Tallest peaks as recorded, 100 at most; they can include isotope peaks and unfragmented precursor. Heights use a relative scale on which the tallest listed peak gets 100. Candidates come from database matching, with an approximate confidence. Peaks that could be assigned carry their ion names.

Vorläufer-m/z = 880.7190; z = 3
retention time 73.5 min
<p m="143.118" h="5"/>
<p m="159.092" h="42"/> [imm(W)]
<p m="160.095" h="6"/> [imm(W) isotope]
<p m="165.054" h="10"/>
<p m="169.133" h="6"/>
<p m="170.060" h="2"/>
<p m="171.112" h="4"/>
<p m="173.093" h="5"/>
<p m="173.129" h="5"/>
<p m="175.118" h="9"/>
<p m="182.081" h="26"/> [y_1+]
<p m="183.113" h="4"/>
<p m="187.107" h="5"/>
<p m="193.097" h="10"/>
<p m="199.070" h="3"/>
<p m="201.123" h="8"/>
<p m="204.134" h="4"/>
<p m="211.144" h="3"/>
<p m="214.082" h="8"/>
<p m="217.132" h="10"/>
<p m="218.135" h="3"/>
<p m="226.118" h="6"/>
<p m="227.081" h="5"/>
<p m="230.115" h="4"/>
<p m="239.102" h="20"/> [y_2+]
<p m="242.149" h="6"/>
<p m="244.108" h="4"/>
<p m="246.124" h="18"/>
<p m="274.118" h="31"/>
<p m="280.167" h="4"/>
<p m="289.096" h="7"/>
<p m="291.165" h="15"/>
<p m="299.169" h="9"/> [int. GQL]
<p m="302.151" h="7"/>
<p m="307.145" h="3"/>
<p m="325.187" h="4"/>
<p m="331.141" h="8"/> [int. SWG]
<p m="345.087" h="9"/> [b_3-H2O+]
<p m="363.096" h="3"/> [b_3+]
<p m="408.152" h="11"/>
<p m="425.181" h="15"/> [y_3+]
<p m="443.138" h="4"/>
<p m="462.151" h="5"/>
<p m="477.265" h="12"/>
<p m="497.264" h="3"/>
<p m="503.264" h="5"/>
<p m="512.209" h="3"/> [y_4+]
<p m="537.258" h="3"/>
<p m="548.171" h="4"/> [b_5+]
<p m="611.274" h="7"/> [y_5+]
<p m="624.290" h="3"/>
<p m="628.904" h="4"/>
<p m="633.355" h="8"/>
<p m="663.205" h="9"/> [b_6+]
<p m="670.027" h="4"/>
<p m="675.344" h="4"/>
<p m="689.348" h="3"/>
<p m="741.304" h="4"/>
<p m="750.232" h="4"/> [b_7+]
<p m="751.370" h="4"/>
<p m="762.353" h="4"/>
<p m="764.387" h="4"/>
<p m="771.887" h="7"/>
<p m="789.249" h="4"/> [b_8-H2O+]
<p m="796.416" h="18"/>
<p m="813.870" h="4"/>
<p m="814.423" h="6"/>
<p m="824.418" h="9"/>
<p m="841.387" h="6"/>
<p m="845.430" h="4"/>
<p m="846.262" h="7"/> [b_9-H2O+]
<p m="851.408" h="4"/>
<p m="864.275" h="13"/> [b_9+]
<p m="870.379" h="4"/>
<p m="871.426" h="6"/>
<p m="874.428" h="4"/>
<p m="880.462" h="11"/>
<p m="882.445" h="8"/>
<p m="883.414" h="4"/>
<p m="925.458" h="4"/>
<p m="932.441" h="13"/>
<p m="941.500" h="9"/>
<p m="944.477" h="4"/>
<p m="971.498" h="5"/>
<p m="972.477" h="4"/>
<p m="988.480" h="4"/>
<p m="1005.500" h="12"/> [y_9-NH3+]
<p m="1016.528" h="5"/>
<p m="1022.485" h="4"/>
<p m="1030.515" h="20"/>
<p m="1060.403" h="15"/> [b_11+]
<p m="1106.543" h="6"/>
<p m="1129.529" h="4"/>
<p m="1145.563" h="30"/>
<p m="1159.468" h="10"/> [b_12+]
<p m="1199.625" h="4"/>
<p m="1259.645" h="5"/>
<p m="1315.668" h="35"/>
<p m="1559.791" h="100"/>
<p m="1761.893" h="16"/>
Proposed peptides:
1. DSC[+57.0215]QGDSGGPVVC[+57.0215]NGQLQGIVSWGY (high)
Precursor error: -1.1 ppm; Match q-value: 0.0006; Precursor neutral mass: 2639.135 Da; Order not fixed by the main ion series: D1-C3, Q4-G5, P10-V11, C13-I20

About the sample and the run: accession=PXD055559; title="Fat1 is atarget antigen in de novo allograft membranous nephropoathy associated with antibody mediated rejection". The sample originates from Homo sapiens. Experimental condition: material: kidney allograft glomeruli (laser-microdissected, FFPE). Enzymatic digestion was performed using trypsin. Spectrometer: Q Exactive.